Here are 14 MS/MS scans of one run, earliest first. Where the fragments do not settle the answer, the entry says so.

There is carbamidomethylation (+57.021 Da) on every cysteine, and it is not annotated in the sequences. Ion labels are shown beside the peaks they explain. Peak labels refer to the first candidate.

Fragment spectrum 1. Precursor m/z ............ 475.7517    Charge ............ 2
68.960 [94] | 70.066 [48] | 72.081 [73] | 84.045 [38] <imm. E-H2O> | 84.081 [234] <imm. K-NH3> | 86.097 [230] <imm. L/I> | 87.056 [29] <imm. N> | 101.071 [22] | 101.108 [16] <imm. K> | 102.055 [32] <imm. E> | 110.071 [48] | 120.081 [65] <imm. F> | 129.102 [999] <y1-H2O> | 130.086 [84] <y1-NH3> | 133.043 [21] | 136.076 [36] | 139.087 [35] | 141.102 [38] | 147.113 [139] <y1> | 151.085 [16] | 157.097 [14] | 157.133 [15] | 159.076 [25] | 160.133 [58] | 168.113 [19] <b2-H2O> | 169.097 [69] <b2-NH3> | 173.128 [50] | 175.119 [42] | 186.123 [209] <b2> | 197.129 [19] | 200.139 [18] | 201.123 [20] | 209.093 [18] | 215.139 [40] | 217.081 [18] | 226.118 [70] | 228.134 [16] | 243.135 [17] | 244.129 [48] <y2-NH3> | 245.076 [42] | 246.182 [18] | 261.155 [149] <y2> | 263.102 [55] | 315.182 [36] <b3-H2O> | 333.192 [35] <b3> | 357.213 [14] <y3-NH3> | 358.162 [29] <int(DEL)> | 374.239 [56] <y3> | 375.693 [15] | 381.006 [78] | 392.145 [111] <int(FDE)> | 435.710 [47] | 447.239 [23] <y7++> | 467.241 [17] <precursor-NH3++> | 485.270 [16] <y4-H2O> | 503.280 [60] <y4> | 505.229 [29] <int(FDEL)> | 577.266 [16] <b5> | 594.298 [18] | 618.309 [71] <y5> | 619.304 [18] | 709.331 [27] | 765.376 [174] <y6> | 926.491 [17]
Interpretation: GKFDELNK (almost certain)

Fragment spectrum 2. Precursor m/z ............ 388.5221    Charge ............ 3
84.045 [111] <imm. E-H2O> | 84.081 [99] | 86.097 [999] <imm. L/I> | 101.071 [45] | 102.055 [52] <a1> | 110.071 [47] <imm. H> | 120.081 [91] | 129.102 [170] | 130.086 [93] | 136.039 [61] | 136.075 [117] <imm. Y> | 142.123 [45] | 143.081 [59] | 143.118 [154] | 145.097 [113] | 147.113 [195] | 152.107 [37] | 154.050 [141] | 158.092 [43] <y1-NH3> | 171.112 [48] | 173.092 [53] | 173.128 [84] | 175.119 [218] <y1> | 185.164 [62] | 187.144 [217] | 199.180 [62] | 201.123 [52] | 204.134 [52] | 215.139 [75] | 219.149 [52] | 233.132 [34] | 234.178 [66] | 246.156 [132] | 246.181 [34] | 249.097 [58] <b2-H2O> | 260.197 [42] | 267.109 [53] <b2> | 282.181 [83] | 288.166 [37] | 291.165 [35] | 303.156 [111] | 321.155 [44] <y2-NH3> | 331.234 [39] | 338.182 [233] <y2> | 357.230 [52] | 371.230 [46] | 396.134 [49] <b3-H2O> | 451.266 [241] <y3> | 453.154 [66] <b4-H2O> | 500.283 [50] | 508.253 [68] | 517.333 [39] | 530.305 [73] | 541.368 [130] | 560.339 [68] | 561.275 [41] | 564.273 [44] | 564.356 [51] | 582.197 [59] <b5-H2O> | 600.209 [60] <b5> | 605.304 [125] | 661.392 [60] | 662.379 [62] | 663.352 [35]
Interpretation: EHM(+15.99)GEILYR (almost certain)

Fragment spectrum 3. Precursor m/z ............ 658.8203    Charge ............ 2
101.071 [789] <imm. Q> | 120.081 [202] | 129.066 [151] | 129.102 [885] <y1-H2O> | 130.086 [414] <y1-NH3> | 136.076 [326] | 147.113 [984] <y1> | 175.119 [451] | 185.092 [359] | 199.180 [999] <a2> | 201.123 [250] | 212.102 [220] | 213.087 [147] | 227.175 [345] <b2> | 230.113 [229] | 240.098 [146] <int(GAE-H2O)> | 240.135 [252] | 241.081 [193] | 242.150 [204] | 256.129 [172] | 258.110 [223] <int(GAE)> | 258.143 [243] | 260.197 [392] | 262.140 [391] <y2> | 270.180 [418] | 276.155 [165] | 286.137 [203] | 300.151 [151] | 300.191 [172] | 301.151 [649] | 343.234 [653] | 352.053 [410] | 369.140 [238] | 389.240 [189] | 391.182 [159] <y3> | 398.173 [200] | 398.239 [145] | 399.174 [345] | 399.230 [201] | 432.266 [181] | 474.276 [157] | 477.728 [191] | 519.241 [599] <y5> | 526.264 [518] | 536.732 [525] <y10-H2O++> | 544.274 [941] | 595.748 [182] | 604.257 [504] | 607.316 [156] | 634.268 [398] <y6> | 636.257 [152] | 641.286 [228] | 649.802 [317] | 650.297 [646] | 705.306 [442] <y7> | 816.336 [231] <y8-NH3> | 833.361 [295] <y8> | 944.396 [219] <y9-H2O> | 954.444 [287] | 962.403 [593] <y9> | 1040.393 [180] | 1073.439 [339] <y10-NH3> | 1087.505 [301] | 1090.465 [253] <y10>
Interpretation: LLQEQADGAEDK (almost certain)

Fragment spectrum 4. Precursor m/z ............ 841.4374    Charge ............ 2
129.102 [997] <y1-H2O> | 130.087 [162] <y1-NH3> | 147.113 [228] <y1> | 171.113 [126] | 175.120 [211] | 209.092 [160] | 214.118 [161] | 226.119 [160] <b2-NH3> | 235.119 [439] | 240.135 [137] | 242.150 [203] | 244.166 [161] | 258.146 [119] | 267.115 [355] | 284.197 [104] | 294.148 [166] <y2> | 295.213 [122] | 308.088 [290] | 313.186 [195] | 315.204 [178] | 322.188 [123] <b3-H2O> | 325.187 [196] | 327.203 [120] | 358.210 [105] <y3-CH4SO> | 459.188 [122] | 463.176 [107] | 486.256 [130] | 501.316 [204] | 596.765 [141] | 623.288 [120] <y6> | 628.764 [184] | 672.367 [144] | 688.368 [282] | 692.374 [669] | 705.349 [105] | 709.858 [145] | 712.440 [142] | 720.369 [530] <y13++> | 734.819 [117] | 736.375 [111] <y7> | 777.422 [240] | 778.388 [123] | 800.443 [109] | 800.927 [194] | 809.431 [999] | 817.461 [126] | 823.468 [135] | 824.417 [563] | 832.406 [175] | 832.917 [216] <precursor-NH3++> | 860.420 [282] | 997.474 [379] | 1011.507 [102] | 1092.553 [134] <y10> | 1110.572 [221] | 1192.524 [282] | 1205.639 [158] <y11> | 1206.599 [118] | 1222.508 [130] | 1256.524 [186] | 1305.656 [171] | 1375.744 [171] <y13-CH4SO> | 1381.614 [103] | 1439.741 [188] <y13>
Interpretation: NKPHIQLDIGSGQM(+15.99)K (almost certain)

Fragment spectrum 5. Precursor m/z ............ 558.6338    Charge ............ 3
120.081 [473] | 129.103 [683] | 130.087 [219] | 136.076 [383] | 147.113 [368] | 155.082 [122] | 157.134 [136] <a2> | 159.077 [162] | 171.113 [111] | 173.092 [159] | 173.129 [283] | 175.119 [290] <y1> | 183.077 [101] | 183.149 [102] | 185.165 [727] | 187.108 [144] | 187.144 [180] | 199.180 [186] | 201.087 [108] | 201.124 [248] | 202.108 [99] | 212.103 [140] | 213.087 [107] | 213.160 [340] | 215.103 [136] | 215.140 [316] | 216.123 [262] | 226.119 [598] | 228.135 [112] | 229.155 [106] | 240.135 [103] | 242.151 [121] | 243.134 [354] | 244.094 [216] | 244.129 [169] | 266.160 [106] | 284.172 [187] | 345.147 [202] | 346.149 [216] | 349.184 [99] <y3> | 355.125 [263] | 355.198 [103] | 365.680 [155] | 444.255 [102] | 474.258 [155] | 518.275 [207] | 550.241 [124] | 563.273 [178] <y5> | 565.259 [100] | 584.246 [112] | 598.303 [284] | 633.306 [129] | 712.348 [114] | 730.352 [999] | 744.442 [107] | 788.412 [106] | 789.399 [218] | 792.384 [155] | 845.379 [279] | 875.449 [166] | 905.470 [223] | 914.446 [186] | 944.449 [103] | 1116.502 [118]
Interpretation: IAM(+15.99)VKPADLGVDVSSR (about even)

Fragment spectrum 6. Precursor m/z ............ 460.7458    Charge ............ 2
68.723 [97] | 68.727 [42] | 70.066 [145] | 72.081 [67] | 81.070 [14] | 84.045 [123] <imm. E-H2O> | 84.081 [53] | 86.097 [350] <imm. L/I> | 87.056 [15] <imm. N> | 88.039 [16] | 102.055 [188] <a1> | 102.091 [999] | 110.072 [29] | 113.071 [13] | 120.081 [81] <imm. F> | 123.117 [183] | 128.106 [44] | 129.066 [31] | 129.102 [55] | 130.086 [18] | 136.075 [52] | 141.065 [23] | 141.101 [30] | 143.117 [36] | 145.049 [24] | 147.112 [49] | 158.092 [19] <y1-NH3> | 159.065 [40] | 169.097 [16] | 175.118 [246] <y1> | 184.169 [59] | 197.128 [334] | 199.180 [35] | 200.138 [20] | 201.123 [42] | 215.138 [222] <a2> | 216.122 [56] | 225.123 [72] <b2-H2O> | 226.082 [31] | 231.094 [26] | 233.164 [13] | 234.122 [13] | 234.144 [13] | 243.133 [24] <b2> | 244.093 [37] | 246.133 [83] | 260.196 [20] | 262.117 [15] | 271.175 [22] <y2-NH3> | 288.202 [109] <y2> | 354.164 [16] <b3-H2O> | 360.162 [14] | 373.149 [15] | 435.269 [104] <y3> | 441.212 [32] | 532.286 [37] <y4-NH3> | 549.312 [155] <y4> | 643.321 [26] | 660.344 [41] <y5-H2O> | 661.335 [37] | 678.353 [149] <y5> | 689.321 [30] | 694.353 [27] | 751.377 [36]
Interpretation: ELENFIR (almost certain)

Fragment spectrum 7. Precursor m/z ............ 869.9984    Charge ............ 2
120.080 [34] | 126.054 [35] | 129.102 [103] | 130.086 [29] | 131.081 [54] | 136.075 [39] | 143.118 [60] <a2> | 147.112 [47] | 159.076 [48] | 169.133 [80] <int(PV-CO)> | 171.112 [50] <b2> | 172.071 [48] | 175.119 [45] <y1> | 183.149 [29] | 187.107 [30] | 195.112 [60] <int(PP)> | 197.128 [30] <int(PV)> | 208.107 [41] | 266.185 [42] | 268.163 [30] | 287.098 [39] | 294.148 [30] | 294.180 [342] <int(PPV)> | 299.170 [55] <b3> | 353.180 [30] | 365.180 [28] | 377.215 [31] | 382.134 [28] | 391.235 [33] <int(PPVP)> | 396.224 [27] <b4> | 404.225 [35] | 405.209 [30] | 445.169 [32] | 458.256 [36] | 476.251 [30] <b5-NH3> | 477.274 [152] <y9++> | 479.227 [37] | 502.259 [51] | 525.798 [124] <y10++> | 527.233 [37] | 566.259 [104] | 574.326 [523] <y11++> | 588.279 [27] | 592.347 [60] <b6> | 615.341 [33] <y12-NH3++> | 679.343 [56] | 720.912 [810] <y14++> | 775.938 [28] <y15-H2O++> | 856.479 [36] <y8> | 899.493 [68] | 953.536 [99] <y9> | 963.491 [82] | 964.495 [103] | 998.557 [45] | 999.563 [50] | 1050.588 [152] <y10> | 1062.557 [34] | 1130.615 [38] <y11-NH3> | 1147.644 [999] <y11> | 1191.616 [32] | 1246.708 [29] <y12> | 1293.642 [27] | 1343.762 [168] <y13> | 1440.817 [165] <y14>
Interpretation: AVQPPVPPPPTSTPVVR (almost certain)

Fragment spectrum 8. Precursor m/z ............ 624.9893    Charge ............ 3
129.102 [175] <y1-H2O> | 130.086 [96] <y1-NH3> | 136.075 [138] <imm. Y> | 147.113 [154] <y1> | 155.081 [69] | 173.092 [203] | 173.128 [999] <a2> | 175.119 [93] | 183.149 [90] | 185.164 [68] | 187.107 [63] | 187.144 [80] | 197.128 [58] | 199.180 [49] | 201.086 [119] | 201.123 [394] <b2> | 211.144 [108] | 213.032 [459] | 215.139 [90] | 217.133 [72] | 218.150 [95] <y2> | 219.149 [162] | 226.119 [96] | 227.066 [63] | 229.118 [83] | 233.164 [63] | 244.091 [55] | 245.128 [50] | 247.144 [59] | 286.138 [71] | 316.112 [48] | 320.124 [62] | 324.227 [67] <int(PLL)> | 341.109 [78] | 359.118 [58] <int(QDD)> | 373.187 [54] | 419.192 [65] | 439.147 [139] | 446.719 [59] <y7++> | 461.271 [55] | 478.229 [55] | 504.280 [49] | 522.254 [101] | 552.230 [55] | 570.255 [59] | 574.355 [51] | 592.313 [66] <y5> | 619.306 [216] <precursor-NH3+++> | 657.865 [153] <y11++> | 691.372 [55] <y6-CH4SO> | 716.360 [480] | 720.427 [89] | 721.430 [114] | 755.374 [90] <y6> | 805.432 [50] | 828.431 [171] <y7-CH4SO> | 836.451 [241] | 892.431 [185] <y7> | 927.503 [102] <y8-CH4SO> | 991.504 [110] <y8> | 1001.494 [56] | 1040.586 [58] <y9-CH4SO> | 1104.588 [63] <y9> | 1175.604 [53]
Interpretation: SIQDDPLLVHYM(+15.99)QVAK (almost certain)

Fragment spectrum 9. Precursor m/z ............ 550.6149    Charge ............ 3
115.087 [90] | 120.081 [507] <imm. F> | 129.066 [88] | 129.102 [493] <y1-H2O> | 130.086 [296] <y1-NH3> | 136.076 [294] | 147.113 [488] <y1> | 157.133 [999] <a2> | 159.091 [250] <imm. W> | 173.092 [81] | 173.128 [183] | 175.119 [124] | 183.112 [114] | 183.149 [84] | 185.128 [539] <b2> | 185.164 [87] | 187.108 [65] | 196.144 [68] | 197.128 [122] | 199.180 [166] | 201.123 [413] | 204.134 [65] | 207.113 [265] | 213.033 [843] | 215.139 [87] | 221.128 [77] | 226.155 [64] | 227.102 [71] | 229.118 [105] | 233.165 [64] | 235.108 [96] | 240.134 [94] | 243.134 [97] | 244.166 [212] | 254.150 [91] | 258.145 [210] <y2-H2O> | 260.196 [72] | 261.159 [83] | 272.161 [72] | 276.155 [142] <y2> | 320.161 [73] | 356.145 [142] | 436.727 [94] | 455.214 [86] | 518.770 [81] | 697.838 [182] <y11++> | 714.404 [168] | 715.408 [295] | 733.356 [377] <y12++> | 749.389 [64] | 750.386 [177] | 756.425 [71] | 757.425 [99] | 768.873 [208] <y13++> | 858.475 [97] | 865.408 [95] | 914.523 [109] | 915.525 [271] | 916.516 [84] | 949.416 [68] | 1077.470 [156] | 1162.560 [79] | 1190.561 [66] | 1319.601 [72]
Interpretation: LAAGWEDRFSQLEK (highly likely)

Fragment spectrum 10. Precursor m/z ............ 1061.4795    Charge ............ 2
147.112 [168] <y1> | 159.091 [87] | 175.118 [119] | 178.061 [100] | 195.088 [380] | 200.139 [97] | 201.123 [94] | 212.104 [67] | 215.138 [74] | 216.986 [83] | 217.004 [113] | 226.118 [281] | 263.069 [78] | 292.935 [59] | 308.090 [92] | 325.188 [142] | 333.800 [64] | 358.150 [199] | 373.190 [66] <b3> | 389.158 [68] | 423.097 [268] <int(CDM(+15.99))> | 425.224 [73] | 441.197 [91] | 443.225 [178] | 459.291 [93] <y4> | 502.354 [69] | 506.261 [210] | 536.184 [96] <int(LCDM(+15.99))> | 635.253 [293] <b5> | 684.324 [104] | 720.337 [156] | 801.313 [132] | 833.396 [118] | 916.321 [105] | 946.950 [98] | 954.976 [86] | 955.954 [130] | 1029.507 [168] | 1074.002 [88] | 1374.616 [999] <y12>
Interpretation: VLCDM(+15.99)IPCGEEEVDQAIK (highly likely)

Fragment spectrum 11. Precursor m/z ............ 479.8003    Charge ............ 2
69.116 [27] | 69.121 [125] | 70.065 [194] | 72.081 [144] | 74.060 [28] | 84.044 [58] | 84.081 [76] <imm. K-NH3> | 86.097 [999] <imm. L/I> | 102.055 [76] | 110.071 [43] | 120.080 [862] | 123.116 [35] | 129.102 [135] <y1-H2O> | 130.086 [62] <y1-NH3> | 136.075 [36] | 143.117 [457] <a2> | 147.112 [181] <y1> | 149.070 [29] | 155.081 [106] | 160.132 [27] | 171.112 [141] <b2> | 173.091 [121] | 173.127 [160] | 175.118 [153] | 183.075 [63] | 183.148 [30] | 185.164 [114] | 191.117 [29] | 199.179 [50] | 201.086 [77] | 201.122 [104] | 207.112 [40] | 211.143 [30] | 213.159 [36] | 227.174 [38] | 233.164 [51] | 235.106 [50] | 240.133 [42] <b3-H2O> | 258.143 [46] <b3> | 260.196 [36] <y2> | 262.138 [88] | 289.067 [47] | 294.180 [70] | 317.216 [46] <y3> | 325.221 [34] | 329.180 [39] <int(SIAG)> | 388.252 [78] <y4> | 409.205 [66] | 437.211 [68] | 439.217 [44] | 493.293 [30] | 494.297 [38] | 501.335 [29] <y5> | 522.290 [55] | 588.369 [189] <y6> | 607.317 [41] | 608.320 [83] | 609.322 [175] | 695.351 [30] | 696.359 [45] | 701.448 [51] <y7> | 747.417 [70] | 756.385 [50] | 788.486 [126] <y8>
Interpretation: GLSISIAGLK (almost certain)

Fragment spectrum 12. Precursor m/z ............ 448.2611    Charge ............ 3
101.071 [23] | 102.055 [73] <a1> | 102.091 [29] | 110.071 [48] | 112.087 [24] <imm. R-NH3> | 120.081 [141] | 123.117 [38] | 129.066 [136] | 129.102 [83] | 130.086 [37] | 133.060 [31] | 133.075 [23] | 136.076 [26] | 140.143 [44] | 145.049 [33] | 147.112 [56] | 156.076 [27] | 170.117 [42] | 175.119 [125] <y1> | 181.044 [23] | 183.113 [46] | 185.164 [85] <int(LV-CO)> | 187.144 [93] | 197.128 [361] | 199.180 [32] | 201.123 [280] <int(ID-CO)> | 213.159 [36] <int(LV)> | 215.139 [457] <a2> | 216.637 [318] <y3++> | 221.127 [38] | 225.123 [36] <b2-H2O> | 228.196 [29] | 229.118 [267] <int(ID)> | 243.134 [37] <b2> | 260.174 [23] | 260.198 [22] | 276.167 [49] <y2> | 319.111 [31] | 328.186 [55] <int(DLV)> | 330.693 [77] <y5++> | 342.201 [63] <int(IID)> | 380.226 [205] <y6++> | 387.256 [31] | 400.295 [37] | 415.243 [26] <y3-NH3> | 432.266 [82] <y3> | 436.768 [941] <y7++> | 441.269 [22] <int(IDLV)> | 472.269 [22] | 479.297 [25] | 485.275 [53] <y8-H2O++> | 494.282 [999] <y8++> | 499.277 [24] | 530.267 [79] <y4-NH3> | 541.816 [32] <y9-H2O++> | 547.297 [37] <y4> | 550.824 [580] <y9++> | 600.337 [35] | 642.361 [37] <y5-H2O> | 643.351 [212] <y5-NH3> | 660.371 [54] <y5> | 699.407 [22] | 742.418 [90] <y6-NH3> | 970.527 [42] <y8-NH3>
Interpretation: EIIDLVLDRTR (almost certain)

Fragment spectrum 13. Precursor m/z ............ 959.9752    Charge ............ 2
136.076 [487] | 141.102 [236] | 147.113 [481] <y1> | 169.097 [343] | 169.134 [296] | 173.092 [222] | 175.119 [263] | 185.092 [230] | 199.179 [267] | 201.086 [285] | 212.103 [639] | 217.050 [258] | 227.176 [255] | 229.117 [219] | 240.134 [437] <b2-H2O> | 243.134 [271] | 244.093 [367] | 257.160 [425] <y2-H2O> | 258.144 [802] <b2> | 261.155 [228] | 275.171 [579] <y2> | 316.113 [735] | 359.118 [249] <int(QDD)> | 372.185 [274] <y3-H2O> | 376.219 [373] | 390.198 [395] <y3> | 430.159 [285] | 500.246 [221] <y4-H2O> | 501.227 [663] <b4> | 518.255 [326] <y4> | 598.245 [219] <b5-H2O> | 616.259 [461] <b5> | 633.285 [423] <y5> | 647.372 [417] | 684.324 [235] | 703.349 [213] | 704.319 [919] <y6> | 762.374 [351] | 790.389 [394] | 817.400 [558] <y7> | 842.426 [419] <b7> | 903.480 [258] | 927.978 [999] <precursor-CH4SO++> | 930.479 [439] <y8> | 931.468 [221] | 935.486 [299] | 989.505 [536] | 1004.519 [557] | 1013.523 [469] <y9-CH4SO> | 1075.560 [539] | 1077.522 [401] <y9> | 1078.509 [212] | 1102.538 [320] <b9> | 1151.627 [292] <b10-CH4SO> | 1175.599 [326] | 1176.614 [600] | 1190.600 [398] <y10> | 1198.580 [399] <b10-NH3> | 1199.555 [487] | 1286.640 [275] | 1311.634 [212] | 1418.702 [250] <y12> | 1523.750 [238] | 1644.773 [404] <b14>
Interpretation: KEQDDLLM(+15.99)LLADQDQK (almost certain)

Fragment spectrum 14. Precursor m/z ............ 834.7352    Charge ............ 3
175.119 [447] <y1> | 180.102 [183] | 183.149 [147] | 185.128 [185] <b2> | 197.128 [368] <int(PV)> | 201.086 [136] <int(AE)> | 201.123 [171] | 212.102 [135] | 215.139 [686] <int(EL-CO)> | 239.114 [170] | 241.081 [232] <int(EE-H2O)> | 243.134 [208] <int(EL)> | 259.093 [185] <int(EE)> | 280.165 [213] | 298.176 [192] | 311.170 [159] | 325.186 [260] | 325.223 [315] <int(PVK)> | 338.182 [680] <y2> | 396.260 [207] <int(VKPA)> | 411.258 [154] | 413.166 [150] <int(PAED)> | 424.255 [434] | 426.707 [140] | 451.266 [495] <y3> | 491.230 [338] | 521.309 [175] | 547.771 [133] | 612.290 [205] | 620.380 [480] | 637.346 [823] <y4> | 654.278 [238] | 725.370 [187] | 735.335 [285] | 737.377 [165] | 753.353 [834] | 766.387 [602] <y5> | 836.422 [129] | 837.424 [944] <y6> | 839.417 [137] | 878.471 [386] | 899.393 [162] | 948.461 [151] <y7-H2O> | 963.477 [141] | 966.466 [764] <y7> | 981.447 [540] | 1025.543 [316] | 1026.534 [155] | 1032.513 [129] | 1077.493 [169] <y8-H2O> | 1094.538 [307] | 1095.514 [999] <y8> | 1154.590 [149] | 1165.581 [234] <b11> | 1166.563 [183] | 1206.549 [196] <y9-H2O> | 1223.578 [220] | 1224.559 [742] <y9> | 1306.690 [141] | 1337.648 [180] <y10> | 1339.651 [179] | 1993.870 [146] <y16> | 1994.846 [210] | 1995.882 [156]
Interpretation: AIPVKPAEDDELEEEAEWIYR (highly likely)
Probable second peptide in the scan: THTQDAVPLSLGQEFGGYVQQVK (3+, m/z 834.76): b2 at 239.11, b7 at 753.35, y8 at 878.47, y9 at 1025.54, y10 at 1154.59

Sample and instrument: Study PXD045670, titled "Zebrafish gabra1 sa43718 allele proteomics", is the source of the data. Material from Danio rerio was analysed. Sample details: material: whole brain homogenate. Protein digestion was performed with trypsin. Acquisition was done on Q Exactive.